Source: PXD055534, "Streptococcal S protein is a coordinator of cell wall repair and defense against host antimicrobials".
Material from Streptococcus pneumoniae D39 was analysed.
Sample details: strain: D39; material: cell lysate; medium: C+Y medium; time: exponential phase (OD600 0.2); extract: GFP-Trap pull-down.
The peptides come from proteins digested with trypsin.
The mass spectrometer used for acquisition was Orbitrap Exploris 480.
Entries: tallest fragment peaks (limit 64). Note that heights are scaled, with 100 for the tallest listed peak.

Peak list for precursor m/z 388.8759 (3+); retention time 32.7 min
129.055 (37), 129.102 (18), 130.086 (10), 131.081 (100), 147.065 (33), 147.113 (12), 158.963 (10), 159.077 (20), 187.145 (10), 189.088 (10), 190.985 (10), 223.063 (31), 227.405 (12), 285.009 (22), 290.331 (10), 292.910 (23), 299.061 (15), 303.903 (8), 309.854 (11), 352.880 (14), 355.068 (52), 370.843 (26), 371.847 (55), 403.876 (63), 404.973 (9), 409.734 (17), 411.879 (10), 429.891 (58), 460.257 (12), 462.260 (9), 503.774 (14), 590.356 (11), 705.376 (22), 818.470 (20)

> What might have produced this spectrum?
SASTLDKEVSK (prob. 0.99)

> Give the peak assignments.
129.102 y1-18 | 130.086 y1-17 | 131.081 a2 | 147.113 y1 | 159.077 b2 | 409.734 y7^2+ | 460.257 y8^2+ | 462.260 y4 | 503.774 y9^2+ | 590.356 y5 | 705.376 y6 | 818.470 y7

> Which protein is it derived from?
Large ribosomal subunit protein uL18 (rplR, Q04MM0), residues 55 to 65.